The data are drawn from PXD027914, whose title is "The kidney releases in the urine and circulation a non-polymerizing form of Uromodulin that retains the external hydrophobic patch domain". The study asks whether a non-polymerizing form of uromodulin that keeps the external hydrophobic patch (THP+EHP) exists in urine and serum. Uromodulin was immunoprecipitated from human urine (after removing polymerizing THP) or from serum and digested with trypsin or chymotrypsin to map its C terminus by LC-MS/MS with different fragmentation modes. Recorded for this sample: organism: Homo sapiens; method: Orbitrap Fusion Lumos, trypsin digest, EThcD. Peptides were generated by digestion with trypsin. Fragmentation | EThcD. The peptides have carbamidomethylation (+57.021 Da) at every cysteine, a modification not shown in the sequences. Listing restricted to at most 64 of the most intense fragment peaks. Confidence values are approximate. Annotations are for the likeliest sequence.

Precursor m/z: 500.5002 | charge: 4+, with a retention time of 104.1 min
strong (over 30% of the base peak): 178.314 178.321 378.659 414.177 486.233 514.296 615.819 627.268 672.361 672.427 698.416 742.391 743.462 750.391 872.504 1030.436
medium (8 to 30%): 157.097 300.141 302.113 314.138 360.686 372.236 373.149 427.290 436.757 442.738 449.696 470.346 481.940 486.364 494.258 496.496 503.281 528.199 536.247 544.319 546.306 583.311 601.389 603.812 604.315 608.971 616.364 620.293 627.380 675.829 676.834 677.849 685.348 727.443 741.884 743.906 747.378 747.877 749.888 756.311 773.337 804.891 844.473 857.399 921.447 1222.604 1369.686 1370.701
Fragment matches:
583.31  y9++
603.81  z10++
747.38  z12++
804.89  z13++
675.83  c12++
857.40  c15++
921.45  c16++
604.32  z10++ 13C
747.88  z12++ 13C
Likeliest peptide: SSISDTWGKLEETFDKR, 0.90
PTMs: none
Mass error: +1.1 ppm
Matched intensity: 7%
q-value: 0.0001
Order not shown by the fragments: S1-S4, T6-W7, K9-E12, T13-D15
Probable co-eluting peptide: HM[Oxidation]GWVEAADLIIK (3+, m/z 500.26): y4 486.36, b4 528.20, y5 601.39, b5 627.27, y6 672.43, y7 743.46, b6 756.31, y8 872.50